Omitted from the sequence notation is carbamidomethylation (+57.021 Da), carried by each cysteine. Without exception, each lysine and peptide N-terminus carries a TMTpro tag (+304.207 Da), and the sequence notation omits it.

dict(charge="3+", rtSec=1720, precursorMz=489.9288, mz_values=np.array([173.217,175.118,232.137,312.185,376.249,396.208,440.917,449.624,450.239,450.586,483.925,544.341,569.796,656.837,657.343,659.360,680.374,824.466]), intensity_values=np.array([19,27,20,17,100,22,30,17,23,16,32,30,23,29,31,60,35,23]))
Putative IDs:
- APADEGHRPLT, probability 99%
Monoisotopic mass: 1466.7802 Da
Precursor mass error: -10.7 ppm
Intensity explained: 58%
Bonds covered: 6 of 10
Measured neutral mass: 1466.765 Da
Order not shown by the fragments: P2-A3, H7-R8, P9-T11
What each peak is:
- y5(2+), 312.19
- y6, 680.37
- b1, 376.25
- b3, 544.34
- b4, 659.36
- b8(2+), 569.80
- y7-H2O(2+), 396.21
- precursor-H2O(3+), 483.93

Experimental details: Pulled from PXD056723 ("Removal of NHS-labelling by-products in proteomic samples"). The study covers Homo sapiens and Bos taurus. Sample details: strain: Expi293; material: cell line tryptic peptides; treatment: Tris quench. Cleaved with trypsin. How were the spectra acquired? On Orbitrap Ascend, using HCD.